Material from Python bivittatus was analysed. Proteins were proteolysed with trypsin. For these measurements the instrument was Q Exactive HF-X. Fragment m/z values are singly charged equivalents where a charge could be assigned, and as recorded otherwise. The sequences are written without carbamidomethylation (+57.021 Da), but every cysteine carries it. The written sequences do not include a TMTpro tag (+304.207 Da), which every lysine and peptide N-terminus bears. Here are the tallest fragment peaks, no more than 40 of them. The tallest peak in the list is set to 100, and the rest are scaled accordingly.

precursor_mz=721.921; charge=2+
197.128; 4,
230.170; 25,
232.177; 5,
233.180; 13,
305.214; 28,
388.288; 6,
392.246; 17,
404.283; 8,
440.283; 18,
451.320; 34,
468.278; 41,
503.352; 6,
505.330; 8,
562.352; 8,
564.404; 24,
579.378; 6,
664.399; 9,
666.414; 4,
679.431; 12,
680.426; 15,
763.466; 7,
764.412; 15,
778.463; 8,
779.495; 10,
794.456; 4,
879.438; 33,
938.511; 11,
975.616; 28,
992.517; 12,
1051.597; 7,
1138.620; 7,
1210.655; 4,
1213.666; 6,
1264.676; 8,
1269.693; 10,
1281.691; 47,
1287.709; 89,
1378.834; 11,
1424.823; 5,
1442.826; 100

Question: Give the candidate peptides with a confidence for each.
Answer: SLGSDDLK
How sure: confident, 99%

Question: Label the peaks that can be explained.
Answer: 305.214 = cleaved tag, 392.246 = b1+, 451.320 = y1+, 505.330 = b2+, 562.352 = b3+, 564.404 = y2+, 679.431 = y3+, 764.412 = b5+, 794.456 = y4+, 879.438 = b6+, 938.511 = y6+, 992.517 = b7+, 1051.597 = y7+, 1442.826 = prec+

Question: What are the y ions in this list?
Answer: y1, y2, y3, y4, y6 and y7.